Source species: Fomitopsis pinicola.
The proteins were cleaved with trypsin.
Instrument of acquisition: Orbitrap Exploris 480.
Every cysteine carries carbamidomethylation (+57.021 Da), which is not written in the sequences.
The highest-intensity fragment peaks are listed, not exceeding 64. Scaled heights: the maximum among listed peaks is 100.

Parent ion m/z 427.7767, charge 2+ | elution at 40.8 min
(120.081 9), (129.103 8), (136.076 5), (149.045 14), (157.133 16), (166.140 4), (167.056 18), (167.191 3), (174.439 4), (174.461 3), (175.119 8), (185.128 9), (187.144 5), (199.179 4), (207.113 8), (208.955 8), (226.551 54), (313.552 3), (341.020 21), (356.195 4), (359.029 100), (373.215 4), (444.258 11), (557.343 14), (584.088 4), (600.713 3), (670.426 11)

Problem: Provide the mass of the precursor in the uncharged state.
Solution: 853.539 Da, i.e. (m/z − 1.00728) × 2.

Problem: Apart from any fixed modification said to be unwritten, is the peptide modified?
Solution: Modifications to report: none.

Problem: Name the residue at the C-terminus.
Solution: Arginine, written R.

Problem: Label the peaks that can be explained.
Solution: 175.119 = y1, 373.215 = y3, 444.258 = y4, 557.343 = y5, 670.426 = y6, 185.128 = b2, 356.195 = y3-NH3, 157.133 = a2

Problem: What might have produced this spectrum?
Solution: ALILAPTR - almost certain, 98%

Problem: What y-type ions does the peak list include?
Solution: y1, y3, y4, y5 and y6.

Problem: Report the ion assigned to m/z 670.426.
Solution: The peak at m/z 670.426 comes from y6, that is, the last 6 residues (ILAPTR), charge 1+.

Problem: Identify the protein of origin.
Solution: RNA helicase (DAEQUDRAFT_764356, A0A165RI84, Daedalea quercina), residues 262 to 269 (shared; other genes: 10).